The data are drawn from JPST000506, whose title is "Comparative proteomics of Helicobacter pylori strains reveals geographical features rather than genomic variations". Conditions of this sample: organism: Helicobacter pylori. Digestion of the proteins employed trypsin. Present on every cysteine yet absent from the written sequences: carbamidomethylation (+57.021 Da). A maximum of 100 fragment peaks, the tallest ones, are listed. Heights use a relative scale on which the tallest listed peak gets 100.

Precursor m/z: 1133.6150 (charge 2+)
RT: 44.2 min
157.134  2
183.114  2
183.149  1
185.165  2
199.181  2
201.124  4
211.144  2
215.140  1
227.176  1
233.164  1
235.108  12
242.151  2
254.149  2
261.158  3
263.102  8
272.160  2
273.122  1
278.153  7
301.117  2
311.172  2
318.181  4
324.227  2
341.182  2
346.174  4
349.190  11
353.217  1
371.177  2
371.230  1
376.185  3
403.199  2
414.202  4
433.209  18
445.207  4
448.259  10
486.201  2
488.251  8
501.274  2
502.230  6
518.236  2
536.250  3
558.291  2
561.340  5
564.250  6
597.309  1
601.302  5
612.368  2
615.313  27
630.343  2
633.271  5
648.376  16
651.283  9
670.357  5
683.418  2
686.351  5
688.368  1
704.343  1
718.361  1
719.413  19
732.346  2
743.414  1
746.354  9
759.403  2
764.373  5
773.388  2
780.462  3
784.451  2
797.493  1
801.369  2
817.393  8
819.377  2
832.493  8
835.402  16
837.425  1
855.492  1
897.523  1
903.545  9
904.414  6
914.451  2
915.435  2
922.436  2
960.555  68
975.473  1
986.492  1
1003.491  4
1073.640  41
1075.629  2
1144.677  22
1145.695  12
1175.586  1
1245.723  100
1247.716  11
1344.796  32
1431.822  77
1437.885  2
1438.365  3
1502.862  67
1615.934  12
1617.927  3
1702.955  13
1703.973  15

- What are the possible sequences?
  #1 DFLGMSLASVTAIGAIASLVAMK (prob. 0.99)

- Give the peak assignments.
  - 183.114: SL-H2O internal
- 201.124: SL internal
- 233.164: FL-CO internal
- 235.108: a2+
- 242.151: AIG internal
- 254.149: SLA-H2O internal
- 261.158: FL internal
- 263.102: b2+
- 272.160: SLA internal
- 278.153: y2+
- 318.181: FLG internal
- 349.190: y3+
- 371.230: LASV internal
- 376.185: b3+
- 403.199: MSLA internal
- 433.209: b4+
- 448.259: y4+
- 536.250: a5+
- 561.340: y5+
- 564.250: b5+
- 633.271: b6-H2O+
- 648.376: y6+
- 651.283: b6+
- 719.413: y7+
- 743.414: y16-NH3++
- 746.354: b7-H2O+
- 764.373: b7+
- 817.393: b8-H2O+
- 832.493: y8+
- 835.402: b8+
- 904.414: b9-H2O+
- 922.436: b9+
- 960.555: y10+
- 1003.491: b10-H2O+
- 1073.640: y11+
- 1144.677: y12+
- 1175.586: b12-H2O+
- 1245.723: y13+
- 1344.796: y14+
- 1431.822: y15+
- 1502.862: y16+
- 1615.934: y17+

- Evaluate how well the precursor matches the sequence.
  By calculation the m/z is 1133.6129, which means an error of +1.8 ppm.